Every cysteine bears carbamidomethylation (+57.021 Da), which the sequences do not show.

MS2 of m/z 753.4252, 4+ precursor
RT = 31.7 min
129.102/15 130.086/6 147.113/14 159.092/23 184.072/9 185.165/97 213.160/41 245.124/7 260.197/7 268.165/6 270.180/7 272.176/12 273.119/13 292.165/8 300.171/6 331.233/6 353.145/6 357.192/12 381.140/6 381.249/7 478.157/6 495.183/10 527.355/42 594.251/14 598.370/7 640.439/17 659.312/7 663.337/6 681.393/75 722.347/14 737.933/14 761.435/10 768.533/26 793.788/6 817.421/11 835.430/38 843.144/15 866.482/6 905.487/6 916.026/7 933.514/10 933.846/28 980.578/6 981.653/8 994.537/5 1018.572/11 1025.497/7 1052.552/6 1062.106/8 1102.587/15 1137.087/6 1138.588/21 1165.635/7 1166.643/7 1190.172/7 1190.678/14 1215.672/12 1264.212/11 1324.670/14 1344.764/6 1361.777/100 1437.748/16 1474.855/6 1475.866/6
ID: VLGSGAFGTVYKGIWIPD[-18.0106]GENVKIPVAIK 0.65; VLGSGAFGTVYKGIWIPDGE[-18.0106]NVKIPVAIK 0.25
Protein match: Receptor tyrosine-protein kinase erbB-2 (ERBB2, P04626) | Residues: 725-753 | Taxon: Homo sapiens | Observed mass: 3009.672 Da
Annotation for the first candidate: 147.113 = y1+; 260.197 = y2+; 331.233 = y3+; 527.355 = y5+; 640.439 = y6+; 768.533 = y7+; 981.653 = y9+; 1361.777 = y13+; 681.393 = y13++; 1474.855 = y14+; 737.933 = y14++; 916.026 = y17++; 1190.172 = y22++; 793.788 = y22+++; 866.482 = y24+++; 933.514 = y27+++; 213.160 = b2+; 270.180 = b3+; 129.102 = y1-H2O+; 130.086 = y1-NH3+; 185.165 = a2+; 268.165 = PVA internal; 272.176 = IW-CO internal; 273.119 = GSGA internal; 292.165 = YK internal; 300.171 = IW internal; 357.192 = GIW internal; 381.140 = PD[-18.0106]GE internal; 381.249 = IPVA internal; 495.183 = PD[-18.0106]GEN internal; 594.251 = PD[-18.0106]GENV internal; 159.092 = immonium W; 933.846 = y27+++ isotope; 1190.678 = y22++ isotope; 1475.866 = y14+ isotope

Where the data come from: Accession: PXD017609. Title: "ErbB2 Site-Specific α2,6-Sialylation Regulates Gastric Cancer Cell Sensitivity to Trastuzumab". Sample organism: Homo sapiens. Recorded for this sample: material: ErbB2 immunoprecipitate, gel band. Protease for the digest: trypsin. The fragmentation method was HCD, and the measurements were made on Orbitrap Fusion.